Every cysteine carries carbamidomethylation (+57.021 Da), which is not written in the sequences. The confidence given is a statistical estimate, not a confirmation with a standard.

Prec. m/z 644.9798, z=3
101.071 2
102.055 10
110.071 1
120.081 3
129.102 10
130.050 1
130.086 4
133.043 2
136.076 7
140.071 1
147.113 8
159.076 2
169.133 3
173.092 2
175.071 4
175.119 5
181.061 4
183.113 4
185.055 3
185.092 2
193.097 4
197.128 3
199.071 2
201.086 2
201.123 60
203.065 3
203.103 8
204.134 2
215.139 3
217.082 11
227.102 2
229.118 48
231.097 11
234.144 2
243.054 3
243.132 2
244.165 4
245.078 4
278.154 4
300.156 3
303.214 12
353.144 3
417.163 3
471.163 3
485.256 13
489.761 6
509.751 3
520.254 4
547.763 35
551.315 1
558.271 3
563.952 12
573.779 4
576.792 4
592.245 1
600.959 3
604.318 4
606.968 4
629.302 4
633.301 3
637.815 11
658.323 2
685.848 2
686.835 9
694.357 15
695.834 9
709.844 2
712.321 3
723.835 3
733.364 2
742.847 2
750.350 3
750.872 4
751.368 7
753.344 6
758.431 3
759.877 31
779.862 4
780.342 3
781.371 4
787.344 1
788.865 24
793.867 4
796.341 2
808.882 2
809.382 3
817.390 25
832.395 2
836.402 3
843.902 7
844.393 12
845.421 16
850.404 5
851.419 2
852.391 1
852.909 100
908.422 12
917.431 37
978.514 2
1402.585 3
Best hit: VEADMIQQREEWDRK
Confidence: very strong
Formula: C81H129N25O28S
Calculated mass: 1931.9160 Da
Error: +0.8 ppm
Intensity explained: 57%
Taxon: Homo sapiens
Precursor neutral mass: 1931.918 Da
Order not fixed by the main ion series: Q7-E10, W12-D13
Identified fragments: 101.071 [Imm-Q]; 102.055 [Imm-E]; 129.102 [y1-H2O]; 130.086 [y1-NH3]; 147.113 [y1]; 173.092 [int(EA-CO)]; 201.086 [int(EA)]; 201.123 [a2]; 229.118 [b2]; 300.156 [b3]; 303.214 [y2]; 604.318 [y4]; 629.302 [y9-NH3++]; 637.815 [y9++]; 685.848 [y10-NH3++]; 694.357 [y10++]; 733.364 [y5]; 750.872 [y11-H2O++]; 751.368 [y11-NH3++]; 759.877 [y11++]; 808.882 [y12-NH3++]; 809.382 [y12-NH3++ isotope]; 817.390 [y12++]; 843.902 [y13-H2O++]; 844.393 [y6-H2O]; 852.909 [y13++]; 908.422 [y14-H2O++]; 917.431 [y14++]

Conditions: Sample source (organism): Homo sapiens. FFPE tissue microdissection, protein extraction, digestion, LC-MS/MS on Q Exactive; total protein approach quantification. Digestion was done with trypsin. Which fragmentation method? HCD.